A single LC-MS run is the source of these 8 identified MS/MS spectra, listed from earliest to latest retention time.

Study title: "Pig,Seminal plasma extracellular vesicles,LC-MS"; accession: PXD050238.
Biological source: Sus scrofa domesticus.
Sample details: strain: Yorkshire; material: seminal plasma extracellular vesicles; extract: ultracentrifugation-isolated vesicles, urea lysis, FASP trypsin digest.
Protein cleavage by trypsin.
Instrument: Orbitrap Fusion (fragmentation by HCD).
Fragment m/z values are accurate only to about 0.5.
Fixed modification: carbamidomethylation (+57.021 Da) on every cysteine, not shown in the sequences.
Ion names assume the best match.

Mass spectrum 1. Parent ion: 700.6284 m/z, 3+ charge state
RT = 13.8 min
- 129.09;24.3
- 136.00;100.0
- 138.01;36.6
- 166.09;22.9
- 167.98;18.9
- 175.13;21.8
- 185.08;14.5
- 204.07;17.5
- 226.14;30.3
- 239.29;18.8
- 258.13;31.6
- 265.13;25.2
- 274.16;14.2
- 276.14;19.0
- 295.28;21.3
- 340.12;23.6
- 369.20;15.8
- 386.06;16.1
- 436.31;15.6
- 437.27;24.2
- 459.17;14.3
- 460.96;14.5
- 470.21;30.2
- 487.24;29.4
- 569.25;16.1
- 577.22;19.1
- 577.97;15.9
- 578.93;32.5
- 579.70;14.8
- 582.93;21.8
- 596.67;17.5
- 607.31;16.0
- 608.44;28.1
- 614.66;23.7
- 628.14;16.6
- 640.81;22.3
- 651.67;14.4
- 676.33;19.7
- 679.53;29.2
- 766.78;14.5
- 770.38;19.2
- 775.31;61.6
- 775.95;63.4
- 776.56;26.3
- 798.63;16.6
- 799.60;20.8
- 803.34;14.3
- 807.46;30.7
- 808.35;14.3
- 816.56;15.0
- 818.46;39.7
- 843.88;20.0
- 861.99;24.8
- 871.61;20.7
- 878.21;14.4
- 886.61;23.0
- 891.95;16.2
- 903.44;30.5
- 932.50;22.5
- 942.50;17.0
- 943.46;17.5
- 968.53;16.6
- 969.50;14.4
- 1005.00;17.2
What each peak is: 175.13 (y1), 369.20 (y3), 470.21 (y4), 607.31 (y5), 770.38 (y6), 871.61 (y7), 436.31 (y7++), 968.53 (y8), 807.46 (y13++), 487.24 (b4), 818.46 (b7), 136.00 (imm(Y))
Putative peptide: DAYHPM(+15.99)SEYPTYHTHGR with a sodium ion in place of a proton (+21.982 Da) (unlocalised) (90%)

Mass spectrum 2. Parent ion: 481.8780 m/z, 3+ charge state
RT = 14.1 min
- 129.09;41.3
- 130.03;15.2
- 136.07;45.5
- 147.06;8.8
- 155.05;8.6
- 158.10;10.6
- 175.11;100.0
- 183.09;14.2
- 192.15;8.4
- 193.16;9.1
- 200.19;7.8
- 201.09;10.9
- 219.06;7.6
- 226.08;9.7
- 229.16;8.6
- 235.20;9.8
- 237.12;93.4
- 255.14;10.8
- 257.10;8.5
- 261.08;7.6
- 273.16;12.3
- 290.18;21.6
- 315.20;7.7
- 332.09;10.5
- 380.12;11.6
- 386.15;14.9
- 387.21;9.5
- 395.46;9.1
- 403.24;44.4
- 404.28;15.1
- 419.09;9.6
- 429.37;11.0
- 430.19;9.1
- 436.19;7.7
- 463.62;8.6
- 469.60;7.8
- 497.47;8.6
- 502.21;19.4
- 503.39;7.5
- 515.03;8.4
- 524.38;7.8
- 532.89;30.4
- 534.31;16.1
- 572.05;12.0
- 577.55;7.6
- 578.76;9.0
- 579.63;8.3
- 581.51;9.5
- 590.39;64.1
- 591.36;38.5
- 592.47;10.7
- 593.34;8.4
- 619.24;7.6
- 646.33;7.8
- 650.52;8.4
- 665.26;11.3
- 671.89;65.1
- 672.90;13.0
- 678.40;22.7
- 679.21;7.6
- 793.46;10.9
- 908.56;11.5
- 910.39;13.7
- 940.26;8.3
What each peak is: 175.11 (y1), 290.18 (y2), 403.24 (y3), 534.31 (y4), 591.36 (y5), 678.40 (y6), 793.46 (y7), 532.89 (y9++), 590.39 (y10++), 671.89 (y11++), 380.12 (b3), 910.39 (b8), 158.10 (y1-NH3), 273.16 (y2-NH3), 237.12 (a2), 136.07 (imm(Y)), 404.28 (y3 M+1), 592.47 (y5 M+1), 679.21 (y6 M+1)
Putative peptide: TYDRDN(+0.98)SGMIDR (98%)
Mods: deamidation on N6; Formula: C57H90N18O24S; Calculated mass: 1442.6096 Da

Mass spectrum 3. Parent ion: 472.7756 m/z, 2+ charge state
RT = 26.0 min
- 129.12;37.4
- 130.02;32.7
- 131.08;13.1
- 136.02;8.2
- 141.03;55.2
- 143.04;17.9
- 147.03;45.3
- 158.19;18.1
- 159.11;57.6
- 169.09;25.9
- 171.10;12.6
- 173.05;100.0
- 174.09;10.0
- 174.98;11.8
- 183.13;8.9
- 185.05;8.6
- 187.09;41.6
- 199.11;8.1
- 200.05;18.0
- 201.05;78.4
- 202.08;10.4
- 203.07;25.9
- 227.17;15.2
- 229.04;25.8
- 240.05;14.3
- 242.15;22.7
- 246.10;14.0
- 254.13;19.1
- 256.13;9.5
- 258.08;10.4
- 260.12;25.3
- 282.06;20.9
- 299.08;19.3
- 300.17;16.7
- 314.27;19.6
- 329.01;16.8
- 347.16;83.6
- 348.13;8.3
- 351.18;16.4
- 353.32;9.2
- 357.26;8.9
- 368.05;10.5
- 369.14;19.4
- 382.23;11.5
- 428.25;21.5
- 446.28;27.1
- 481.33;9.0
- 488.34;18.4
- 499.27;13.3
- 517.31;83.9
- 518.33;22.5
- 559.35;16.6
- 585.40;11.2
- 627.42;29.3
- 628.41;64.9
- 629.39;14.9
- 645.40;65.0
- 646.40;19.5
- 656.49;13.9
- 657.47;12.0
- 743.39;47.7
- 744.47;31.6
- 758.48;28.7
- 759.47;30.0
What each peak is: 147.03 (y1), 260.12 (y2), 347.16 (y3), 446.28 (y4), 517.31 (y5), 645.40 (y6), 758.48 (y7), 187.09 (b2), 300.17 (b3), 499.27 (b5), 129.12 (y1-H2O), 242.15 (y2-H2O), 169.09 (b2-H2O), 282.06 (b3-H2O), 159.11 (a2), 428.25 (b4 or y4-H2O), 518.33 (y5 M+1), 646.40 (y6 M+1)
Putative peptide: AN(+0.98)IQAVSLK (95%)
Mods: deamidation on N2; Formula: C41H73N11O14; Calculated mass: 943.5338 Da

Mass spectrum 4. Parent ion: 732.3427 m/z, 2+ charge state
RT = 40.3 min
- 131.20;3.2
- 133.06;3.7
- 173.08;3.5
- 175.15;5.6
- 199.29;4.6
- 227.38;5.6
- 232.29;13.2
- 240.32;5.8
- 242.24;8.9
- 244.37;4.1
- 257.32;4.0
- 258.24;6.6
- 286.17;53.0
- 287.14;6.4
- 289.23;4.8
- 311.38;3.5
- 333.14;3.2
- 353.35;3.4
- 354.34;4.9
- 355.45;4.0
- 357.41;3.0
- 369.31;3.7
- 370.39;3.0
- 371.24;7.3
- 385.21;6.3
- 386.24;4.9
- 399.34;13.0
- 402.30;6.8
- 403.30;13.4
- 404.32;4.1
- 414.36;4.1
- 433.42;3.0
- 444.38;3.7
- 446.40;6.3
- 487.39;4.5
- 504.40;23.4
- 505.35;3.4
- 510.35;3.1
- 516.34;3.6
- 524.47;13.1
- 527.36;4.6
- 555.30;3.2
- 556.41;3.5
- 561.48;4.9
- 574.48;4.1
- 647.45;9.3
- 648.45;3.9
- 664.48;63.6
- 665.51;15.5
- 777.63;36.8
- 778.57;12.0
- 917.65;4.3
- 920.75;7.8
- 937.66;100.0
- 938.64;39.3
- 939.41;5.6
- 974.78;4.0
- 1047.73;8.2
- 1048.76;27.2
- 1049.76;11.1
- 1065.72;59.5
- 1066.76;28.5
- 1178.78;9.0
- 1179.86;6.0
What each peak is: 175.15 (y1), 232.29 (y2), 403.30 (y4), 504.40 (y5), 664.48 (y6), 777.63 (y7), 937.66 (y8), 1065.72 (y9), 1178.78 (y10), 173.08 (b2), 286.17 (b3), 399.34 (b4), 527.36 (b5), 487.39 (y5-NH3), 647.45 (y6-NH3), 1047.73 (y9-H2O), 524.47 (y9-H2O++), 510.35 (b5-NH3), 258.24 (a3), 371.24 (a4), 404.32 (y4 M+1), 505.35 (y5 M+1), 648.45 (y6-NH3 M+1), 665.51 (y6 M+1), 778.57 (y7 M+1), 938.64 (y8 M+1), 1066.76 (y9 M+1), 1179.86 (y10 M+1)
Putative peptide: GN(+0.98)LLQCICTGNGR (98%)
Mods: deamidation on N2; Formula: C57H98N20O21S2; Calculated mass: 1462.6657 Da

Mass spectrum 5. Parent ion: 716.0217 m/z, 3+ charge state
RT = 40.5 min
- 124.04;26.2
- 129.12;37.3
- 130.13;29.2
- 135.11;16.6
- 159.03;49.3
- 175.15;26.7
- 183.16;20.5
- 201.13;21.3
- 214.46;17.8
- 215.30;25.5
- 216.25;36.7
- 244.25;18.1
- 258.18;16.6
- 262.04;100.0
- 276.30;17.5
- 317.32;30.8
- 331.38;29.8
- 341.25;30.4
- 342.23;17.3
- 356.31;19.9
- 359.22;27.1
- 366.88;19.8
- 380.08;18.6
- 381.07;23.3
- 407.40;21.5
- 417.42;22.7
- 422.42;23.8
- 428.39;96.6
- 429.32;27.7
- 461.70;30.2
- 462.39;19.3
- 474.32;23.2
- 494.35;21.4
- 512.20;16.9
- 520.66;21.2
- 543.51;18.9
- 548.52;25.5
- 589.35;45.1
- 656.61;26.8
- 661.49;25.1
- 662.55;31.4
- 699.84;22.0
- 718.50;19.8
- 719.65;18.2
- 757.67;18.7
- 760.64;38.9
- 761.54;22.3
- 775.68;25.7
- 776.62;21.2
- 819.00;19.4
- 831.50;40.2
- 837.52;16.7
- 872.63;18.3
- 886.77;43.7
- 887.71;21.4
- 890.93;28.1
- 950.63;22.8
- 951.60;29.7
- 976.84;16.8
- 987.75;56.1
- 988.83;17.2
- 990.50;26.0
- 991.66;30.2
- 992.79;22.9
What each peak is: 175.15 (y1), 331.38 (y3), 428.39 (y4), 543.51 (y5), 656.61 (y6), 886.77 (y8), 987.75 (y9), 216.25 (b4++), 718.50 (b7), 831.50 (b8), 429.32 (y4 M+1), 887.71 (y8 M+1), 988.83 (y9 M+1)
Putative peptide: KACADATLSQITN(+0.98)N(+0.98)IDPVGR (98%)
Mods: deamidation on N13 and deamidation on N14; Formula: C88H148N26O34S; Calculated mass: 2145.0372 Da

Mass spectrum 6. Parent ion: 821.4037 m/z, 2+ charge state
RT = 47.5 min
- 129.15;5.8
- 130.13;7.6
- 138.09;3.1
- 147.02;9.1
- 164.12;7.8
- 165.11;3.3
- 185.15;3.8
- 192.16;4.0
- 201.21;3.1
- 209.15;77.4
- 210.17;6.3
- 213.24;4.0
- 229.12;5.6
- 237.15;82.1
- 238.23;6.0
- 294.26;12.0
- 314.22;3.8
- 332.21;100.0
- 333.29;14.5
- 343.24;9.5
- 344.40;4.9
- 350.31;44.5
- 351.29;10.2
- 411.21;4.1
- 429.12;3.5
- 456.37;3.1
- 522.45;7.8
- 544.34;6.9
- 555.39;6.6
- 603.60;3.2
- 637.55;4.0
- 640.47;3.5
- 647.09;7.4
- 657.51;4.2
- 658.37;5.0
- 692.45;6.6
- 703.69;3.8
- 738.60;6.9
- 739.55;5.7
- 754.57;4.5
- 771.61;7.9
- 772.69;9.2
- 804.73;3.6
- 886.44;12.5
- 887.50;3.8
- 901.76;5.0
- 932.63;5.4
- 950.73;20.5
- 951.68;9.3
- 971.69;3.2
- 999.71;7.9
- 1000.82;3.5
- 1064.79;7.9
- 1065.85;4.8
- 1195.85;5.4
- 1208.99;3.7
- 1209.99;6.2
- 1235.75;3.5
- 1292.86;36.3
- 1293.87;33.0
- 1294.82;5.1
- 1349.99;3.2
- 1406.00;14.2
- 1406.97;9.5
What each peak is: 147.02 (y1), 294.26 (y2), 522.45 (y4), 637.55 (y5), 738.60 (y6), 950.73 (y8), 1064.79 (y9), 1195.85 (y10), 1292.86 (y11), 647.09 (y11++), 1406.00 (y12), 703.69 (y12++), 237.15 (b2), 350.31 (b3), 692.45 (b6), 1235.75 (b11), 129.15 (y1-H2O), 130.13 (y1-NH3), 932.63 (y8-H2O), 332.21 (b3-H2O), 771.61 (b7-H2O), 772.69 (b7-NH3), 886.44 (b8-H2O), 209.15 (a2), 351.29 (b3 M+1), 951.68 (y8 M+1), 1065.85 (y9 M+1), 1293.87 (y11 M+1), 1406.97 (y12 M+1)
Putative peptide: HVIPMNPN(+0.98)TDDLFK (98%)
Mods: deamidation on N8; Formula: C73H112N18O23S; Calculated mass: 1640.7868 Da

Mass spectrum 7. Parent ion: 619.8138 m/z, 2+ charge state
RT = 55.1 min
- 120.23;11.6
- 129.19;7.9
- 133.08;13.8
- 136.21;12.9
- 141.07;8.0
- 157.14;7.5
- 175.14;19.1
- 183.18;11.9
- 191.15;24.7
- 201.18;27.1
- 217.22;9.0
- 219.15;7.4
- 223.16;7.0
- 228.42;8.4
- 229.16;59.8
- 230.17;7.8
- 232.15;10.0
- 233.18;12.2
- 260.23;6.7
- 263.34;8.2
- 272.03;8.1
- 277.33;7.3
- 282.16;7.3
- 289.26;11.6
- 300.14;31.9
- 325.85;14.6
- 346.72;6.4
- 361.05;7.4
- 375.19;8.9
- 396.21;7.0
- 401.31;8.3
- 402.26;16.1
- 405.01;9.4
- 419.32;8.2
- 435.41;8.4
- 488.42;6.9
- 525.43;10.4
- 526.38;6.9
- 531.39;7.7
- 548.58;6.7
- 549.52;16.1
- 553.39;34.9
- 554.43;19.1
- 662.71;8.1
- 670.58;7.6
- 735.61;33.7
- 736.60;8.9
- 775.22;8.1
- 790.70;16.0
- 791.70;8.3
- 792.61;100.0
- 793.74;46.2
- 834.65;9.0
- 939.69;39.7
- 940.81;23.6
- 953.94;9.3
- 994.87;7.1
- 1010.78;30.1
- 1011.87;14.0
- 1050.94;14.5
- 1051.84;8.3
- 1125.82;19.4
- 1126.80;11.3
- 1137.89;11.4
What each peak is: 175.14 (y1), 289.26 (y2), 402.26 (y3), 549.52 (y4), 735.61 (y6), 792.61 (y7), 939.69 (y8), 1010.78 (y9), 1125.82 (y10), 229.16 (b2), 300.14 (b3), 531.39 (y4-H2O), 282.16 (b3-H2O), 201.18 (a2), 419.32 (a4), 120.23 (imm(F)), 736.60 (y6 M+1), 793.74 (y7 M+1), 940.81 (y8 M+1), 1011.87 (y9 M+1), 1126.80 (y10 M+1)
Putative peptide: LN(+0.98)AFGN(+0.98)AFLNR (98%)
Mods: deamidation on N2 and deamidation on N6; Formula: C56H83N15O17; Calculated mass: 1237.6091 Da

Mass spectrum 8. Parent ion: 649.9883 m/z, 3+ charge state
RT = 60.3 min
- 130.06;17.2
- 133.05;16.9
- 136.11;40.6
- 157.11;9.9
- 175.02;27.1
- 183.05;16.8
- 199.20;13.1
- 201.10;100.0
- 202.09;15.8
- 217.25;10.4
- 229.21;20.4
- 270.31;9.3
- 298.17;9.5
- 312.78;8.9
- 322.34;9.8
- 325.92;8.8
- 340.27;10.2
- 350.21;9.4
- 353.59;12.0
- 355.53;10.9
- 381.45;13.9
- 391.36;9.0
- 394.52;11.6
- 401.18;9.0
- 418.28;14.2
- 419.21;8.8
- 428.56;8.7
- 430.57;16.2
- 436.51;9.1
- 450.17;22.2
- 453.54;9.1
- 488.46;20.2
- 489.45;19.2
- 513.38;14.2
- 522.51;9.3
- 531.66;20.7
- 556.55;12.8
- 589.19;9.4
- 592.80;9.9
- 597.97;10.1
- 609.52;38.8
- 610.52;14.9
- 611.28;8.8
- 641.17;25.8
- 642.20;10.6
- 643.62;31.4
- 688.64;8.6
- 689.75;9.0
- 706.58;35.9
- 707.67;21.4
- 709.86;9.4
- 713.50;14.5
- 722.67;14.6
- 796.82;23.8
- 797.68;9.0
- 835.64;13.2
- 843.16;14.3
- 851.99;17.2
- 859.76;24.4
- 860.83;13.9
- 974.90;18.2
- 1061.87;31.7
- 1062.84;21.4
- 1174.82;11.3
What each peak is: 322.34 (y2), 522.51 (y4), 609.52 (y5), 722.67 (y6), 859.76 (y7), 430.57 (y7++), 1061.87 (y9), 1174.82 (y10), 796.82 (y14++), 229.21 (b2), 201.10 (a2), 974.90 (y8 or b9), 610.52 (y5 M+1), 1062.84 (y9 M+1)
Putative peptide: DLQSSDQLSN(+0.98)HISSLFR (95%)
Mods: deamidation on N10; Formula: C82H130N24O31; Calculated mass: 1946.9334 Da